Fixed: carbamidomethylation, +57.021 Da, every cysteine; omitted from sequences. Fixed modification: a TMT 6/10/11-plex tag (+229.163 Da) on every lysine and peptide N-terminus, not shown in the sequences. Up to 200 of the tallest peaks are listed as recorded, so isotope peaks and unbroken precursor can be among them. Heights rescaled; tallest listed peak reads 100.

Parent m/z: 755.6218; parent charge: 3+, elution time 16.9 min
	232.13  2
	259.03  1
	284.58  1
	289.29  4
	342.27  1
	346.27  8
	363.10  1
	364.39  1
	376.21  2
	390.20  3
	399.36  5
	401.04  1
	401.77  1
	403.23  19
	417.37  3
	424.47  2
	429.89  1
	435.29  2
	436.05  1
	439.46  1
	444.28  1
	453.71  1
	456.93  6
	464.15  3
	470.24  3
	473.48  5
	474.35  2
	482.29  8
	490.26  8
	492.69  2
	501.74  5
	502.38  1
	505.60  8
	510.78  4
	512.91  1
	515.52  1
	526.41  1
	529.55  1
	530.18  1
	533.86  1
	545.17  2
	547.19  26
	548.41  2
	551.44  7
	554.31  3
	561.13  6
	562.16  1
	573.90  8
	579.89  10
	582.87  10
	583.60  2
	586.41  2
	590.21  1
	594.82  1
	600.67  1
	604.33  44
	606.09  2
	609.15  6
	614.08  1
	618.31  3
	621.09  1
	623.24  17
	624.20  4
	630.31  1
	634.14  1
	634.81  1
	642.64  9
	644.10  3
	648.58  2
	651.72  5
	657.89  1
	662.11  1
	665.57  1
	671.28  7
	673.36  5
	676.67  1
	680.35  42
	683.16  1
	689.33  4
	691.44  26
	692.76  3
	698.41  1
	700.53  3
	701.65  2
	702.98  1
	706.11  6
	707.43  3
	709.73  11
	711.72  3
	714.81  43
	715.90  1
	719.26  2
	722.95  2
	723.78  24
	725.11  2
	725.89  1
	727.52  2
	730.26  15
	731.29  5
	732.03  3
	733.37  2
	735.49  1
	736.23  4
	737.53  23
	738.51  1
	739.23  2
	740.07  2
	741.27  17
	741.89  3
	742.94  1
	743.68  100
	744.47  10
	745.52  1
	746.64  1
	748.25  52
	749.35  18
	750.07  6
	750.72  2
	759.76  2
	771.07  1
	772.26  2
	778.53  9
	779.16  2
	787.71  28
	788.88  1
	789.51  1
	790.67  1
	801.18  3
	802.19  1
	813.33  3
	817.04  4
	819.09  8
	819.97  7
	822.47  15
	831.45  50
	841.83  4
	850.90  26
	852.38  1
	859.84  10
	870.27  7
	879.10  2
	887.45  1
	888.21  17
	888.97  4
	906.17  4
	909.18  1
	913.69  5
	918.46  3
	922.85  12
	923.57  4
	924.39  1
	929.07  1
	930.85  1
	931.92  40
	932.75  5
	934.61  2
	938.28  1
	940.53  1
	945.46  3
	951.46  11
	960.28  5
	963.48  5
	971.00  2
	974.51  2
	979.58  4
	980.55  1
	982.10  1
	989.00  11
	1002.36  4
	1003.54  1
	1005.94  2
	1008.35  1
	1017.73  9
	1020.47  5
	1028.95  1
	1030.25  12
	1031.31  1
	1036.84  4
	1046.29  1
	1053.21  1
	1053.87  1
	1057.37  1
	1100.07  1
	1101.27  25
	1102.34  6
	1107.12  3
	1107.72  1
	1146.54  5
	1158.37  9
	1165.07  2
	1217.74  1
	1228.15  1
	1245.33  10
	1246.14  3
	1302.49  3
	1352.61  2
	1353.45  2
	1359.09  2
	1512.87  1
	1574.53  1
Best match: CCCCCAGSGGSAGSGGSGGGGR
Chance of being right: 99%
Mods: only the fixed ones | Elemental formula: C77[13C]4H134N31[15N]O34S5 | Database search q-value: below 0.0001 | Protein: XK-related protein 4 (Xkr4, Q5GH67) | Position in protein: 64-85 | Organism: Mus musculus | Observed mass: 2263.844 Da | Order taken from the database: G21-R22
Explained peaks: 748.25 [y10] | 831.45 [b14++] | 604.33 [y8] | 714.81 [b11-H2O++] | 680.35 [b10++] | 931.92 [b17++] | 787.71 [b13++] | 691.44 [y9] | 547.19 [y7] | 850.90 [b15-H2O++] | 1101.27 [b6] | 723.78 [b11++] | 403.23 [y5] | 749.35 [y10 M+1] | 623.24 [b8++] | 888.21 [b16++] | 822.47 [b14-H2O++] | 730.26 [y10-H2O] | 1030.25 [b5] | 922.85 [b17-H2O++] | 951.46 [b18-H2O++] | 989.00 [b19++] | 1245.33 [b8] | 859.84 [b15++] | 582.87 [y16++] | 1017.73 [b20++] | 1158.37 [b7] | 778.53 [y19++] | 490.26 [y6] | 482.29 [y13++] | 870.27 [b4] | 1102.34 [b6 M+1] | 960.28 [b18++] | 963.48 [y13] | 1020.47 [y14] | 510.78 [y14++] | 390.20 [b1] | 1302.49 [b9] | 618.31 [y17++] | 554.31 [y15++] | 1246.14 [b8 M+1] | 232.13 [y2] | 1031.31 [b5 M+1]

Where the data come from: Source organism: Mus musculus. The digesting enzyme was trypsin. Fragmentation type: CID. Fragment m/z values are accurate only to about 0.5.